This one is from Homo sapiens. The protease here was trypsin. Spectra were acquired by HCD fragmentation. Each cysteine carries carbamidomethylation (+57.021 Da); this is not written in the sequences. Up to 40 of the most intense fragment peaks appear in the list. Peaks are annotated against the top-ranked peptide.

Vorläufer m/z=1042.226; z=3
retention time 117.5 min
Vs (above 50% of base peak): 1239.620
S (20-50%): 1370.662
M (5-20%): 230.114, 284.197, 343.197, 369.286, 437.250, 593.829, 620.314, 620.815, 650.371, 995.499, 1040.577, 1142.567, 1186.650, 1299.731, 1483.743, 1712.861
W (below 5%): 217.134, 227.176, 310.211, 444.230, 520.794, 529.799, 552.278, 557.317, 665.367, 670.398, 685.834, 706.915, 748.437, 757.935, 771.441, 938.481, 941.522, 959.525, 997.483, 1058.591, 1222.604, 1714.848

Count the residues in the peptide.
Residue count: 27.

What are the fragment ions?
y3+ (437.250) | y4+ (552.278) | y5+ (665.367) | y7+ (938.481) | y8+ (995.499) | y9+ (1142.567) | y10+ (1239.620) | y10++ (620.314) | y11+ (1370.662) | y11++ (685.834) | y12+ (1483.743) | y14+ (1712.861) | b2+ (227.176) | b3+ (284.197) | b5+ (557.317) | b6+ (670.398) | b7+ (771.441) | b9+ (959.525) | b10+ (1058.591) | b11+ (1186.650) | b12+ (1299.731) | y10-NH3+ (1222.604) | b9-H2O+ (941.522) | b10-H2O+ (1040.577) | int TQ (230.114) | int ITQ (343.197) | int LGIC (444.230) | y10++ iso1 (620.815)

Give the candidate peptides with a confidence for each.
#1 LLGICLTSTVQLITQLMPFGCLLDYVR (confidence 0.99)

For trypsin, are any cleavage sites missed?
The peptide contains none.

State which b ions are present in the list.
b2, b3, b5, b6, b7, b9, b10, b11 and b12.

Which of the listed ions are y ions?
y3, y4, y5, y7, y8, y9, y10, y11, y12 and y14.

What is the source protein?
Epidermal growth factor receptor (EGFR, P00533), residues 777 to 803.